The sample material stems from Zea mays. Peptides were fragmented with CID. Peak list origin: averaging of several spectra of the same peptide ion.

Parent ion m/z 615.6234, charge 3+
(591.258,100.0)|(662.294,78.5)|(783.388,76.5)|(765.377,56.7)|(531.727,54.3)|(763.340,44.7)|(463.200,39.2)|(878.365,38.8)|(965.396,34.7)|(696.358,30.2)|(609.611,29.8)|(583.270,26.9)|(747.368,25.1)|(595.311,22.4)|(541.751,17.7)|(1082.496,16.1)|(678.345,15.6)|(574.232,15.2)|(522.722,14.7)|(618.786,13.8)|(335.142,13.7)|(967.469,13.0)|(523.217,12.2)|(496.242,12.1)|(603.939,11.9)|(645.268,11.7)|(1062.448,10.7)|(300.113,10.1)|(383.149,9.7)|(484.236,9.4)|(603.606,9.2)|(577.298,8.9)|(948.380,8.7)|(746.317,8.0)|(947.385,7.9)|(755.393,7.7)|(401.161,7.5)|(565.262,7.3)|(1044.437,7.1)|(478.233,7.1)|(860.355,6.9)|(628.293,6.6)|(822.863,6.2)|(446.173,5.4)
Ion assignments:
591.26: y4+
662.29: y5+
783.39: b8+
765.38: b8-H2O+
531.73: y9++
763.34: y6+
463.20: y3+
878.37: y7+
965.40: y8+
696.36: b7+
609.61: prec-H2O+++
583.27: b12-H2O++
595.31: b6+
541.75: b11++
1082.50: b11+
678.35: b7-H2O+
574.23: y4-NH3+
522.72: y9-H2O++
618.79: b13-H2O++
335.14: y2+
967.47: b10+
523.22: y9-NH3++
496.24: b5+
645.27: y5-NH3+
1062.45: y9+
300.11: PSD internal
484.24: b10++
577.30: b6-H2O+
948.38: y8-H2O+ iso1
746.32: y6-NH3+
947.39: y8-H2O+
755.39: a8+
401.16: PSDT internal
1044.44: y9-H2O+
478.23: b5-H2O+
860.36: y7-H2O+
822.86: y15++
446.17: y3-NH3+
Putative peptide: TVGHTVTSPSDTAQQC(cam)R 0.99
Calculated monoisotopic mass: 1843.8483 Da | Share of listed intensity explained: 93%